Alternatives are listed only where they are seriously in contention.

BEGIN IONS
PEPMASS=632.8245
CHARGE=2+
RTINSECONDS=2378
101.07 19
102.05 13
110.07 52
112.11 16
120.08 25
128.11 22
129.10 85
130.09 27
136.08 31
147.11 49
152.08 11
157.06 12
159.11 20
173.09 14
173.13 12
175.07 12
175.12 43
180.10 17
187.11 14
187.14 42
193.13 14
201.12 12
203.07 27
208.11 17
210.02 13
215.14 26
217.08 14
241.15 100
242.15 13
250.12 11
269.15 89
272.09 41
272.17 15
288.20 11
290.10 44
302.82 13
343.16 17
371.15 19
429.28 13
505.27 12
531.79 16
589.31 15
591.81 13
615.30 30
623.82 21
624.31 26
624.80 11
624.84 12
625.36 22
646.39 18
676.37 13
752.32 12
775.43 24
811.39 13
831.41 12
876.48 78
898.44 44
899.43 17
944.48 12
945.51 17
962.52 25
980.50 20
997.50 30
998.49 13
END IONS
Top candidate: SDSVTEETLRK [99%]
Modifications: none
Chemical formula: C51H89N15O22
Intensity explained: 33%
Peptide ends: one end was not made by the enzyme
Interpreted peaks: 129.10: y1-H2O+; 876.48: y7+; 147.11: y1+; 290.10: b3+; 272.09: b3-H2O+; 203.07: b2+; 130.09: y1-NH3+; 624.31: precursor-NH3++; 775.43: y6+; 623.82: precursor-H2O++; 371.15: b4-H2O+; 646.39: y5+; 531.79: y9++; 589.31: y10++; 102.05: Imm-E; 175.07: a2+

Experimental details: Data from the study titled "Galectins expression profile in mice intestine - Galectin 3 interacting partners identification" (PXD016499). The biological source of the sample is Mus musculus. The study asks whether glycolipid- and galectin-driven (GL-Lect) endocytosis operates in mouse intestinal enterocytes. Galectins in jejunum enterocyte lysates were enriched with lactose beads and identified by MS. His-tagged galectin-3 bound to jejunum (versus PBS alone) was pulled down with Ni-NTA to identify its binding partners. Digestion was done with trypsin. Note that fragmentation was by HCD.